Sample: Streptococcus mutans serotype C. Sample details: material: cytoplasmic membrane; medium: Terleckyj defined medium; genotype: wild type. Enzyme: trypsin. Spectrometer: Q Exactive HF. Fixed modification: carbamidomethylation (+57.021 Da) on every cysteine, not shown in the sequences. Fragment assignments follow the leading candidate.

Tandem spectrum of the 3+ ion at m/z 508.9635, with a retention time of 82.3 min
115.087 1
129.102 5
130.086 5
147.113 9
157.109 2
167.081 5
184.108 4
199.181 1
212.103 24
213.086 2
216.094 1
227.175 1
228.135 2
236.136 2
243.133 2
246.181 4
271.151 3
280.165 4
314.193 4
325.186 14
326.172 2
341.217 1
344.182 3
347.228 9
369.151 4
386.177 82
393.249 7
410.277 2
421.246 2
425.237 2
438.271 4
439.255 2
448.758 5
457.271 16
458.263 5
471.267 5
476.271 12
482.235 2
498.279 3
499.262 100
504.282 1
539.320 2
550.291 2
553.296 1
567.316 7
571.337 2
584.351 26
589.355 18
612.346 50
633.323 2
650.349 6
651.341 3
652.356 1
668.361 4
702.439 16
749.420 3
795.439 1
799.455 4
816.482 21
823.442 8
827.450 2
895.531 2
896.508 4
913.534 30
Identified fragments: y1 +K 147.113 | y2 +V 246.181 | y3 +T 347.228 | y4 +E 476.271 | y5 +L 589.355 | y6 +L 702.439 | y7 +N 816.482 | y8 +P 913.534 | y8++ 457.271 | b2 +RN 271.151 | b3 +D 386.177 | b4 +L 499.262 | b5 +I 612.346 | b7 +PN 823.442 | y1-H2O 129.102 | y1-NH3 130.086 | y4-H2O 458.263 | y7-NH3 799.455 | y8-H2O 895.531 | y8-NH3 896.508 | y8-NH3++ 448.758 | b3-NH3 369.151 | b4-NH3 482.235 | a4 471.267 | a5 584.351 | internal PN-CO 184.108 | internal LI-CO 199.181 | internal PN 212.103 | internal LI 227.175 | internal NL 228.135 | internal LE 243.133 | internal IPN 325.186 | internal LET-H2O 326.172 | internal NLL 341.217 | internal LET 344.182 | internal LIPN 438.271 | internal DLIP 439.255 | internal PNLLE 567.316 | internal PNLLET 668.361
Putative peptide: RNDLIPNLLETVK
Confidence: 0.99
PTMs: none | Formula: C67H117N19O21 | Explained intensity: 89% | Bond coverage: 11 of 12 | Protein match: LemA family protein (lemA, Q93D94) | Protein positions: 45-57 | Species: Streptococcus mutans | Neutral mass: 1523.869 Da | Order not fixed by the main ion series: R1-N2